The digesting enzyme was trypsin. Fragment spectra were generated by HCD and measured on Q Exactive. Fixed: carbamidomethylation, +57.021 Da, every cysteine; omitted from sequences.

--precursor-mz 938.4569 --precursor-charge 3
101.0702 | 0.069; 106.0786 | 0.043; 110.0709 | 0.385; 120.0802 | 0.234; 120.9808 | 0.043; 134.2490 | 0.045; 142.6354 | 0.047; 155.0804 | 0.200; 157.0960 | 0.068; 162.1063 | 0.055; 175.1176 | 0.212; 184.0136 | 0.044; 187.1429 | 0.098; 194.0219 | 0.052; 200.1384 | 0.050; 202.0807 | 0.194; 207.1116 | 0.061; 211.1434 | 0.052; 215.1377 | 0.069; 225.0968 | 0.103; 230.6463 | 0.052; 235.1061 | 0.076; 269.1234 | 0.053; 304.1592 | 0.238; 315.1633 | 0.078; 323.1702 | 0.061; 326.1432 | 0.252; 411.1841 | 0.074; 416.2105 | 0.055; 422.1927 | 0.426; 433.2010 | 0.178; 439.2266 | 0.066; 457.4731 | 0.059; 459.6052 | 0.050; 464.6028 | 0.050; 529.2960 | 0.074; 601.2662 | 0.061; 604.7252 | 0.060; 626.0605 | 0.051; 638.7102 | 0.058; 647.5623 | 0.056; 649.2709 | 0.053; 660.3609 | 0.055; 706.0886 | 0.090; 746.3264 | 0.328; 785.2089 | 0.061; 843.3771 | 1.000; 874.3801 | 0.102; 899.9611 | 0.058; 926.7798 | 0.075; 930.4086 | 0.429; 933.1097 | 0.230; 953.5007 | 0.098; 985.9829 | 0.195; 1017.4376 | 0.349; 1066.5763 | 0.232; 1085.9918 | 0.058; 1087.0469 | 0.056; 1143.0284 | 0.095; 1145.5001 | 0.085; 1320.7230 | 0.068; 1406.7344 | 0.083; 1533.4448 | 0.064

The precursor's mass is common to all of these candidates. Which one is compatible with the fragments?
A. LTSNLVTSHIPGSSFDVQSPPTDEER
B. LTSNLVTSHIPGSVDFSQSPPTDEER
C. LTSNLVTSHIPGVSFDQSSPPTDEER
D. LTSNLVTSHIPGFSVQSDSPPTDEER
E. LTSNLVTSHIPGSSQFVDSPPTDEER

Choice C, LTSNLVTSHIPGVSFDQSSPPTDEER. Tally of matched b and y ions: 16 for A, 17 for B, 19 for C, 16 for D and 16 for E.

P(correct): 99%
Assigned peaks:
ion	m/z
y7	843.3771
y8	930.4086
y7^2	422.1927
Imm-H	110.0709
y9	1017.4376
y6	746.3264
internal TSH	326.1432
y2	304.1592
Imm-F	120.0802
b10	1066.5763
y1	175.1176
internal PG	155.0804
b19^2	985.9829
internal SN	202.0807
y3	433.2010
internal SH	225.0968
y16^2	874.3801
a2	187.1429
b9	953.5007
y21^2	1143.0284
y10	1145.5001
internal SNL	315.1633
internal SF	235.1061
b5	529.2960
internal PPTD	411.1841
Imm-Q	101.0702
b2	215.1377
internal GV	157.0960
internal TSHI	439.2266
internal SF-CO	207.1116
b4	416.2105
b13^2	660.3609
y5	649.2709
internal IP	211.1434